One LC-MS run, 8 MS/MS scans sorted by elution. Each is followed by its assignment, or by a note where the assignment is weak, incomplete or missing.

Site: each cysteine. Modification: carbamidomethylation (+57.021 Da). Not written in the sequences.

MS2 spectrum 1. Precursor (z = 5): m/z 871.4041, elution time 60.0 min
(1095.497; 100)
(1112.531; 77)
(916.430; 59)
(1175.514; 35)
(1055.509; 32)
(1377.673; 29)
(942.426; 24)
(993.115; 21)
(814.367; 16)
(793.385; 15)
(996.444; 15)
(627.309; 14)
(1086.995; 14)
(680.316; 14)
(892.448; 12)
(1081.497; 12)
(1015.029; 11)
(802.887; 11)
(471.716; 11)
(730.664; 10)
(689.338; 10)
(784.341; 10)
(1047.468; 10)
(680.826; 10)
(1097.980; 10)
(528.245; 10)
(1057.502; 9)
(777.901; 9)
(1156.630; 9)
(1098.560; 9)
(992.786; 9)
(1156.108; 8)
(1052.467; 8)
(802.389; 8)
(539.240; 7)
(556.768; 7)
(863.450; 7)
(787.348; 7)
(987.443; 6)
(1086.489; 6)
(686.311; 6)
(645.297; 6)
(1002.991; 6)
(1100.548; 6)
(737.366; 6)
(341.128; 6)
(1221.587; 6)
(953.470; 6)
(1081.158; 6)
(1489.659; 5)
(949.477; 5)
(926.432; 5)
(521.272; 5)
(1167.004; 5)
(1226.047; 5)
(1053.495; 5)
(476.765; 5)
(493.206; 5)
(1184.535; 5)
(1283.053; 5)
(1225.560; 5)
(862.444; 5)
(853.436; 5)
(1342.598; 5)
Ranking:
- AGMAAHFQQLGPPAPGATSNVCPTCPMMLPNRCSFSAHQR | good, 90%
Species: Homo sapiens
Neutral mass: 4351.984 Da
Explained peaks:
| m/z | ion |
|---|---|
| 471.716 | b_9^2 |
| 528.245 | internal PGATSN |
| 539.240 | b_6 |
| 556.768 | b_11^2 |
| 680.316 | y_11^2 |
| 680.826 | b_14-NH3^2 |
| 686.311 | b_7 |
| 689.338 | b_14^2 |
| 730.664 | y_18^3 |
| 793.385 | b_17-NH3^2 |
| 802.389 | y_13^2 |
| 802.887 | y_13^2 M+1 |
| 814.367 | b_8 |
| 916.430 | y_15^2 |
| 942.426 | b_9 |
| 987.443 | y_16-H2O^2 |
| 992.786 | y_26^3 |
| 993.115 | y_26^3 M+1 |
| 996.444 | y_16^2 |
| 1055.509 | b_10 |
| 1081.158 | y_29^3 |
| 1081.497 | y_29^3 M+1 |
| 1086.489 | y_18-H2O^2 |
| 1086.995 | y_18-H2O^2 M+1 |
| 1095.497 | y_18^2 |
| 1112.531 | b_11 |
| 1167.004 | y_19-NH3^2 |
| 1175.514 | y_19^2 |
| 1342.598 | y_11-NH3 |
| 1377.673 | b_14 |

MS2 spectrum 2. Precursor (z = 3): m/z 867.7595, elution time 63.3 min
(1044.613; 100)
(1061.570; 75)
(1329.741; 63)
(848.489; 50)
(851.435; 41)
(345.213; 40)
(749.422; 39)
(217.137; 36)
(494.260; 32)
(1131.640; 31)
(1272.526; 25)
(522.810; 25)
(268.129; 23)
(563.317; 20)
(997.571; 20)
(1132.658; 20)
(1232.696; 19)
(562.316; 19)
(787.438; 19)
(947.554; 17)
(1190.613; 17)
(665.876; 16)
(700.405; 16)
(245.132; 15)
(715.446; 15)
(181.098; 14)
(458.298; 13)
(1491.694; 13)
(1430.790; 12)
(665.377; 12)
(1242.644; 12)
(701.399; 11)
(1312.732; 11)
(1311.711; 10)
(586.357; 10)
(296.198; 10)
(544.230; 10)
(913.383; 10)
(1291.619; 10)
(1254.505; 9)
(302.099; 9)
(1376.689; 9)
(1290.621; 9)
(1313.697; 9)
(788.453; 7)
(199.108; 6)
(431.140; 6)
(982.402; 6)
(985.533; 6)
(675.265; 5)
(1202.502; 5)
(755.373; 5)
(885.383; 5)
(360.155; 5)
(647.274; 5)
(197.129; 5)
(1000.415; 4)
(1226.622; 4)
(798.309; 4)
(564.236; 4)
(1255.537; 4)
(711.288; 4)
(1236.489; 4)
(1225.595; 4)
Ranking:
- LMETSM(ox)GFSSNAPTSPVVYQLPTK | good, 95%
Species: Homo sapiens
Neutral mass: 2600.257 Da
Explained peaks:
| m/z | ion |
|---|---|
| 181.098 | internal PT-H2O |
| 197.129 | internal PV |
| 199.108 | internal PT |
| 217.137 | a_2 |
| 245.132 | b_2 |
| 296.198 | internal PVV |
| 345.213 | y_3 |
| 458.298 | y_4 |
| 522.810 | y_9^2 |
| 586.357 | y_5 |
| 665.377 | y_12^2 |
| 665.876 | y_12^2 M+1 |
| 700.405 | internal PVVYQL |
| 749.422 | y_6 |
| 848.489 | y_7 |
| 885.383 | a_8 |
| 913.383 | b_8 |
| 947.554 | y_8 |
| 982.402 | b_9-H2O |
| 1000.415 | b_9 |
| 1044.613 | y_9 |
| 1131.640 | y_10 |
| 1232.696 | y_11 |
| 1254.505 | b_12-H2O |
| 1272.526 | b_12 |
| 1312.732 | y_12-NH3 |
| 1329.741 | y_12 |

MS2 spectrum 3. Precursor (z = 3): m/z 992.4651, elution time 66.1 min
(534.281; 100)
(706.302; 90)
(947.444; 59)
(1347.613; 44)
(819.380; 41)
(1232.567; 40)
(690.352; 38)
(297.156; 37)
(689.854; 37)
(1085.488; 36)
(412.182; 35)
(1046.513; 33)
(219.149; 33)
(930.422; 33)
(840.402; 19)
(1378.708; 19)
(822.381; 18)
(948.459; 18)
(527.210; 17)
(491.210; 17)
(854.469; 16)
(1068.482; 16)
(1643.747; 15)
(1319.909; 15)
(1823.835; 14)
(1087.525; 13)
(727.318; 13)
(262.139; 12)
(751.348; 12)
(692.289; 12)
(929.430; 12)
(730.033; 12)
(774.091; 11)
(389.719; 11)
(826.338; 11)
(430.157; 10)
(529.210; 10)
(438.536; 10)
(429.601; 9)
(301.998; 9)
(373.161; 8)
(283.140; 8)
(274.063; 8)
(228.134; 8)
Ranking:
- FVPAENDSILMNPAQDGEVQLSQNDDK as its M+1 isotope | fair, 75%
- FVPAEN(deam)DSILMNPAQDGEVQLSQNDDK | speculative, 10%
Species: Homo sapiens
Neutral mass: 2974.373 Da (M+1 peak)
Explained peaks under the best match:
| m/z | ion |
|---|---|
| 219.149 | a_2 |
| 228.134 | internal VQ |
| 262.139 | y_2 |
| 283.140 | internal NPA |
| 297.156 | internal PAQ |
| 412.182 | internal PAEN |
| 430.157 | internal AEND |
| 491.210 | y_4 |
| 527.210 | internal PAEND |
| 706.302 | y_6 |
| 819.380 | y_7 |
| 822.381 | y_15^2 |
| 929.430 | y_8-H2O |
| 930.422 | y_8-NH3 |
| 947.444 | y_8 |
| 1046.513 | y_9 |
| 1232.567 | y_11 |
| 1347.613 | y_12 |
| 1643.747 | y_15 |

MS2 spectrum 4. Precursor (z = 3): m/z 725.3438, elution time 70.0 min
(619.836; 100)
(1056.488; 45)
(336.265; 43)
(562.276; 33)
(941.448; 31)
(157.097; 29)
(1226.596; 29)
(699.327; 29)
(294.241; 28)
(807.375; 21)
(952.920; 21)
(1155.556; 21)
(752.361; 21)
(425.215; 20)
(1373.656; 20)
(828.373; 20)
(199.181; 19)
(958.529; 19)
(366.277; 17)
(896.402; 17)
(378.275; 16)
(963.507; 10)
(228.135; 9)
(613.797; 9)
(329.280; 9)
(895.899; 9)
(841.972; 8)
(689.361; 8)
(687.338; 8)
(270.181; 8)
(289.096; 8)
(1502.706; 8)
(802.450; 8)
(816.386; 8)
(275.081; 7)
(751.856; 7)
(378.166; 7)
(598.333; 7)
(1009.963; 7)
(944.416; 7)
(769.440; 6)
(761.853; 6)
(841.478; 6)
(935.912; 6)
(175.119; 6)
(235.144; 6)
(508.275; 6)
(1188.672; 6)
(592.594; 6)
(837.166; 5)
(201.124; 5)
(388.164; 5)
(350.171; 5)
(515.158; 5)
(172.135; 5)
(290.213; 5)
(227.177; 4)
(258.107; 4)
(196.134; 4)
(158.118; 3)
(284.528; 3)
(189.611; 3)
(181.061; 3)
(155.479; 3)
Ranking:
- (carb)-LLNCQEFAVDLEHHSYR | firm, 99%
Species: Homo sapiens
Neutral mass: 2173.010 Da
Explained peaks:
| m/z | ion |
|---|---|
| 157.097 | b_1 |
| 175.119 | y_1 |
| 228.135 | internal LN |
| 258.107 | internal QE |
| 270.181 | b_2 |
| 275.081 | internal NC |
| 289.096 | internal CQ |
| 350.171 | y_5^2 |
| 388.164 | internal LNC |
| 425.215 | y_3 |
| 562.276 | y_4 |
| 613.797 | y_10^2 |
| 687.338 | y_11^2 |
| 699.327 | y_5 |
| 751.856 | y_12^2 |
| 807.375 | y_13-NH3^2 |
| 828.373 | y_6 |
| 895.899 | y_14^2 |
| 896.402 | y_14^2 M+1 |
| 941.448 | y_7 |
| 944.416 | y_15-NH3^2 |
| 952.920 | y_15^2 |
| 1056.488 | y_8 |
| 1155.556 | y_9 |
| 1226.596 | y_10 |
| 1373.656 | y_11 |
| 1502.706 | y_12 |

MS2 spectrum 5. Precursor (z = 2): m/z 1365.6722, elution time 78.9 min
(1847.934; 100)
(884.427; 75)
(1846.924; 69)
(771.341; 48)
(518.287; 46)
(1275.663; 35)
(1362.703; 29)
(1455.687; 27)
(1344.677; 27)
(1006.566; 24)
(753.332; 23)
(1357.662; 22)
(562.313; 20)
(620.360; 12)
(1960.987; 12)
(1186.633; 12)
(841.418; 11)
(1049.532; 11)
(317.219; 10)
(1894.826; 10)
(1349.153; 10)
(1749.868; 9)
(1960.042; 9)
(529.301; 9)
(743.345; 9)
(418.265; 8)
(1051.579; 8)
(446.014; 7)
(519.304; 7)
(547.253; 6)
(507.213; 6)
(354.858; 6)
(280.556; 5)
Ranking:
- (carb)-ELNFSHLPSNSVSPGDCLLTTTLGK | good, 90%
Species: Homo sapiens
Neutral mass: 2729.330 Da
Explained peaks:
| m/z | ion |
|---|---|
| 317.219 | y_3 |
| 418.265 | y_4 |
| 547.253 | b_4 |
| 620.360 | y_6 |
| 743.345 | a_6 |
| 753.332 | b_6-H2O |
| 771.341 | b_6 |
| 884.427 | b_7 |
| 1006.566 | y_9 |
| 1275.663 | y_12 |
| 1344.677 | y_13-H2O |
| 1362.703 | y_13 |
| 1455.687 | b_13 |
| 1749.868 | y_17 |
| 1846.924 | y_18 |
| 1847.934 | y_18 M+1 |

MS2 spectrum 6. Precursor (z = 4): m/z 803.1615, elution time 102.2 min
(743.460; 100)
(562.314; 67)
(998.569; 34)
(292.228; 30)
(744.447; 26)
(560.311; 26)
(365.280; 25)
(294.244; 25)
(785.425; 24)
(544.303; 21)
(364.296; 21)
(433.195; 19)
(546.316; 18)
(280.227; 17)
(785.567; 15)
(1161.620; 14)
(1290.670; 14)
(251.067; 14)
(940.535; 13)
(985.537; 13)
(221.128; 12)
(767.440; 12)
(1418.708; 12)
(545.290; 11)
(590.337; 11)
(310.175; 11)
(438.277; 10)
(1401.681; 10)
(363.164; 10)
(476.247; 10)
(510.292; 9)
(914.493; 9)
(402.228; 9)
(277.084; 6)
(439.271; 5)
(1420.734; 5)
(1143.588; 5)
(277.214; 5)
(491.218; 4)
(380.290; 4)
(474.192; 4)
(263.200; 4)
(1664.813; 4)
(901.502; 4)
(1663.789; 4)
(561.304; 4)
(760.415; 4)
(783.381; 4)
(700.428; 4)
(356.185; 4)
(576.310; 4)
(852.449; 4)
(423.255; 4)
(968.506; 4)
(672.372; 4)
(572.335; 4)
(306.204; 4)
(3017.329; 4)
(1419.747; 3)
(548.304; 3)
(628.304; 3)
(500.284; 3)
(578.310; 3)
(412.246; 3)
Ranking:
- TFNLPVLEALFSDVNMQEYPDLIHIYK | firm, 99%
Species: Homo sapiens
Neutral mass: 3208.617 Da
Explained peaks:
| m/z | ion |
|---|---|
| 221.128 | a_2 |
| 310.175 | y_2 |
| 363.164 | b_3 |
| 423.255 | y_3 |
| 476.247 | b_4 |
| 510.292 | internal PVLEA |
| 560.311 | y_4 |
| 576.310 | internal PDLIH |
| 672.372 | b_6 |
| 767.440 | b_7-H2O |
| 901.502 | y_7 |
| 914.493 | b_8 |
| 968.506 | b_9-NH3 |
| 985.537 | b_9 |
| 998.569 | y_8 |
| 1161.620 | y_9 |
| 1290.670 | y_10 |
| 1401.681 | y_11-NH3 |
| 1418.708 | y_11 |
| 1663.789 | y_13 |

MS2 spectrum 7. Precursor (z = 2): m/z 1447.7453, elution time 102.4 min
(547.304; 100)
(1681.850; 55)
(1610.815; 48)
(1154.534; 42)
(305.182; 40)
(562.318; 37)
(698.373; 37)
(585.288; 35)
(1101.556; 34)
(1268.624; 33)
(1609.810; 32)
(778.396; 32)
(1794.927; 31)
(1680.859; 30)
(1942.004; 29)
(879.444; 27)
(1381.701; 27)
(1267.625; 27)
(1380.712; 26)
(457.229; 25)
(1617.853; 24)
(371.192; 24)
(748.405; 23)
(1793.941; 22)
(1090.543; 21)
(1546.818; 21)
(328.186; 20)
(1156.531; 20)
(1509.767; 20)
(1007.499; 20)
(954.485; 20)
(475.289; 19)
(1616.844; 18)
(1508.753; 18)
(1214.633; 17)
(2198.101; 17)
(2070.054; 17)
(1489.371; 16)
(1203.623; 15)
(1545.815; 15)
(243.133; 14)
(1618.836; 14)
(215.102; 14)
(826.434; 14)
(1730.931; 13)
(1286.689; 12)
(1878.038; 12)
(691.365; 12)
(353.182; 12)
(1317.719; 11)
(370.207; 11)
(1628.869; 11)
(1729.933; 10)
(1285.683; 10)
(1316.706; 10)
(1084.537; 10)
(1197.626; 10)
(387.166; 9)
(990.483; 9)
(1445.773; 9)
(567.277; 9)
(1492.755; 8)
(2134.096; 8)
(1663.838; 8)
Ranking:
- DVLEQIQQFLATQLIM(ox)QTSESGISAK | firm, 99%
Species: Homo sapiens
Neutral mass: 2893.476 Da
Explained peaks:
| m/z | ion |
|---|---|
| 215.102 | b_2 |
| 243.133 | internal LE |
| 305.182 | y_3 |
| 328.186 | b_3 |
| 353.182 | internal LEQ-H2O |
| 370.207 | internal QIQ |
| 371.192 | internal LEQ |
| 457.229 | b_4 |
| 475.289 | y_5 |
| 562.318 | y_6 |
| 567.277 | b_5-H2O |
| 585.288 | b_5 |
| 691.365 | y_7 |
| 698.373 | b_6 |
| 778.396 | y_8 |
| 826.434 | b_7 |
| 879.444 | y_9 |
| 954.485 | b_8 |
| 990.483 | y_10-NH3 |
| 1007.499 | y_10 |
| 1084.537 | b_9-NH3 |
| 1090.543 | y_20-NH3^2 |
| 1101.556 | b_9 |
| 1154.534 | y_11 |
| 1197.626 | b_10-NH3 |
| 1203.623 | y_12-CH4SO |
| 1214.633 | b_10 |
| 1267.625 | y_12 |
| 1268.624 | y_12 M+1 |
| 1285.683 | b_11 |
| 1286.689 | b_11 M+1 |
| 1316.706 | y_13-CH4SO |
| 1317.719 | y_13-CH4SO M+1 |
| 1380.712 | y_13 |
| 1381.701 | y_25-NH3^2 |
| 1508.753 | y_14 |
| 1509.767 | y_14 M+1 |
| 1545.815 | y_15-CH4SO |
| 1546.818 | y_15-CH4SO M+1 |
| 1609.810 | y_15 |
| 1610.815 | b_14-NH3 |
| 1616.844 | y_16-CH4SO |
| 1617.853 | y_16-CH4SO M+1 |
| 1663.838 | y_16-NH3 |
| 1680.859 | y_16 |
| 1681.850 | y_16 M+1 |
| 1729.933 | y_17-CH4SO |
| 1730.931 | y_17-CH4SO M+1 |
| 1793.941 | y_17 |

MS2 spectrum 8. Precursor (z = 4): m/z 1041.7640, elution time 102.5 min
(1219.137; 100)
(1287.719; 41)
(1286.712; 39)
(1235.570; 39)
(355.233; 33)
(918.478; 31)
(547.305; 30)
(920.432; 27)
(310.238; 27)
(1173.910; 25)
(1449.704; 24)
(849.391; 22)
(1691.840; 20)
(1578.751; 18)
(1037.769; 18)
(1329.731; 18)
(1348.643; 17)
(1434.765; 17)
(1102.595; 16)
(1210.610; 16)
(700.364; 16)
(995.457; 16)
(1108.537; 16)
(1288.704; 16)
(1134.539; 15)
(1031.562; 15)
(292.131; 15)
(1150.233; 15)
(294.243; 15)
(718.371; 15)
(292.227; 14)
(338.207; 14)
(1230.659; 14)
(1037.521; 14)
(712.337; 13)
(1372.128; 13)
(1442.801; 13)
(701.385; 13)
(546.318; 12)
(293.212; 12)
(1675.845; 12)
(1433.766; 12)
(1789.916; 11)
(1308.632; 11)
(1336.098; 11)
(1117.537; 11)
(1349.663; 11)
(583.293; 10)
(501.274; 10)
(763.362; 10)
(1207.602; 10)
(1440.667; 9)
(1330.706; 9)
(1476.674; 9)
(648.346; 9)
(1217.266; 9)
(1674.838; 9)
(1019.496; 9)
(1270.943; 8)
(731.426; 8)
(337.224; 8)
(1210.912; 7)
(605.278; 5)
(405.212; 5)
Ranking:
- QLLYQAVATILAHAGFDCANESVLETLTDVAHEYCLK | good, 90%
Species: Homo sapiens
Neutral mass: 4163.027 Da
Explained peaks:
| m/z | ion |
|---|---|
| 337.224 | b_3-H2O |
| 338.207 | b_3-NH3 |
| 355.233 | b_3 |
| 405.212 | internal LYQ |
| 501.274 | b_4-NH3 |
| 583.293 | y_4 |
| 700.364 | b_6-NH3 |
| 712.337 | y_5 |
| 849.391 | y_6 |
| 920.432 | y_7 |
| 1019.496 | y_8 |
| 1037.521 | p-NH3^4 |
| 1037.769 | p-NH3^4 M+1 |
| 1134.539 | y_9 |
| 1235.570 | y_10 |
| 1336.098 | y_23^2 |
| 1348.643 | y_11 |
| 1349.663 | b_25-NH3^2 |
| 1449.704 | y_12 |
| 1578.751 | y_13 |
| 1691.840 | y_14 |

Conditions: Sample from Homo sapiens. Protein cleavage by trypsin. The method of fragmentation was HCD.